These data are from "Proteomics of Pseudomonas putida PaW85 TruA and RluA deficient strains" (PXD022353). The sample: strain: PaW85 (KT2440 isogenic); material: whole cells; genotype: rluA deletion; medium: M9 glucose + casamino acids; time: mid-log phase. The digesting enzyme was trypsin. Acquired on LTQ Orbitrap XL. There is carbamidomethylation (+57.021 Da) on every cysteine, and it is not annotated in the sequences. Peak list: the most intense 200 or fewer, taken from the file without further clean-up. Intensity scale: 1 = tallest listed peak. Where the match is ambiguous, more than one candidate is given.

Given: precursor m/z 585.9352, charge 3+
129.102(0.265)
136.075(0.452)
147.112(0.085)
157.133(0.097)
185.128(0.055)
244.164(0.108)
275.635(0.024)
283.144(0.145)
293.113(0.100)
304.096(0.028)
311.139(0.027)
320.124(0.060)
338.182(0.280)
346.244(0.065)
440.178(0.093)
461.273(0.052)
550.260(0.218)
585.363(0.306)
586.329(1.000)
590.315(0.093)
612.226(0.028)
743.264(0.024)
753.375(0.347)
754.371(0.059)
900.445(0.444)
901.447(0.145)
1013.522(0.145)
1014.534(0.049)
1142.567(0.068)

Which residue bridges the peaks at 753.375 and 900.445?
Taking the difference yields 147.070, in agreement with phenylalanine (F), residue mass 147.068.

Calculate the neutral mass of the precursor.
1754.784 Da, found by subtracting 1.00728 from the m/z and multiplying the difference by 3.

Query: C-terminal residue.
Lysine [K].

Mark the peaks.
- 147.112: y1
- 346.244: y3
- 461.273: y4
- 590.315: y5
- 753.375: y6
- 900.445: y7
- 1013.522: y8
- 1142.567: y9
- 304.096: b3
- 743.264: b6
- 129.102: y1-H2O
- 283.144: internal FY-CO
- 293.113: internal YE
- 311.139: internal FY
- 320.124: internal GDF
- 440.178: internal FYE
- 136.075: immonium Y
- 901.447: y7 isotope
- 1014.534: y8 isotope

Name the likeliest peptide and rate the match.
MGDFYEIFYEDAKK, probability 99%

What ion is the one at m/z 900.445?
The signal at m/z 900.445 is annotated y7: the last 7 residues (FYEDAKK), charge 1+.